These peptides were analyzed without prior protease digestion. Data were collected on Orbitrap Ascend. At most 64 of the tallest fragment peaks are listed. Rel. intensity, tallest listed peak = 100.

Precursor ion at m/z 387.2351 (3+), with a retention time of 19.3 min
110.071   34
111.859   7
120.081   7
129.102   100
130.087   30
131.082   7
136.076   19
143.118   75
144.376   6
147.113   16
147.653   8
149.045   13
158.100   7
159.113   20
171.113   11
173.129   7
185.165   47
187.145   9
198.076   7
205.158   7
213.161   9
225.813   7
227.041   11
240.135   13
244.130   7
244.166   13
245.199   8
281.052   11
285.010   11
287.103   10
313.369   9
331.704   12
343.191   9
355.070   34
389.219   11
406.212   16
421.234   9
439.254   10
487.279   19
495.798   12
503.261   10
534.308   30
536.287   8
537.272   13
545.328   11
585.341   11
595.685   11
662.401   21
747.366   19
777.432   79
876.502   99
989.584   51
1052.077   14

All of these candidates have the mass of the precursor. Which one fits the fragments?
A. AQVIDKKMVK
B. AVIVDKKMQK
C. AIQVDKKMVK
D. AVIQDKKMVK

B, AVIVDKKMQK. Ion types: b and y; matched: 1 for A, 10 for B, 1 for C and 4 for D.

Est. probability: 99%
Labelled peaks: 129.10 (y1-H2O), 130.09 (y1-NH3), 143.12 (a2), 147.11 (y1), 171.11 (b2), 185.17 (internal VI-CO), 213.16 (internal VI), 244.13 (internal DK), 331.70 (y5 2+), 389.22 (y6 2+), 406.21 (y3), 534.31 (y4), 662.40 (y5), 777.43 (y6), 876.50 (y7), 989.58 (y8)